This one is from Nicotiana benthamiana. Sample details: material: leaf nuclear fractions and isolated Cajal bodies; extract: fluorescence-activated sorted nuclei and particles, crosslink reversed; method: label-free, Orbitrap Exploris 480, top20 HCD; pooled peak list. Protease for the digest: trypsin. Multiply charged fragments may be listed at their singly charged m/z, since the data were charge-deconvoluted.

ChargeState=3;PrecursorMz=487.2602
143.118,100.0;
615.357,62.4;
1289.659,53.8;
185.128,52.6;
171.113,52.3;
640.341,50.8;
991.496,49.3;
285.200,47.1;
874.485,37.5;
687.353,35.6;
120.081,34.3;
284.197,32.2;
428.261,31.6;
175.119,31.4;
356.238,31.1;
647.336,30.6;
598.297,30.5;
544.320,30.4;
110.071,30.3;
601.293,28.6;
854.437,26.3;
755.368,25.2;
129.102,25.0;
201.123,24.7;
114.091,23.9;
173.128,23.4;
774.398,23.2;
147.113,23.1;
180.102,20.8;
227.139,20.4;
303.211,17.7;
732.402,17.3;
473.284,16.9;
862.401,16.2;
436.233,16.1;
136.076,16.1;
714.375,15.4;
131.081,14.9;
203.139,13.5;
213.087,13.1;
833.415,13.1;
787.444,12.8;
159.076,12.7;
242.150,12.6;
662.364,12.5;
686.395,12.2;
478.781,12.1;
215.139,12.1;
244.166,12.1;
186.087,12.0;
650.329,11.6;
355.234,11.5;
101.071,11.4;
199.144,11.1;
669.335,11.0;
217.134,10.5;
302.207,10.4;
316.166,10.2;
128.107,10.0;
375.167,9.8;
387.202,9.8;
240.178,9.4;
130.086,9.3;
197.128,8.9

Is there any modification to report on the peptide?
No.

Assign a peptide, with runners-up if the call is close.
* GLANLHVDPDVGPR (near certain, 98%)

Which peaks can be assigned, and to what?
143.118 [a(2)], 1289.659 [y(12)], 171.113 [b(2)], 640.341 [y(6)], 991.496 [y(9)], 428.261 [y(4)], 175.119 [y(1)], 110.071 [imm H], 854.437 [y(8)], 755.368 [y(7)], 436.233 [int(ANLH)], 242.150 [b(3)]
Likely interfering peptide: GTPFAAQTAAANAIR/3 at m/z 487.26, with 159.076 [b(2)], 473.284 [y(4)], 544.320 [y(5)], 615.357 [y(6)], 686.395 [y(7)], 787.444 [y(8)]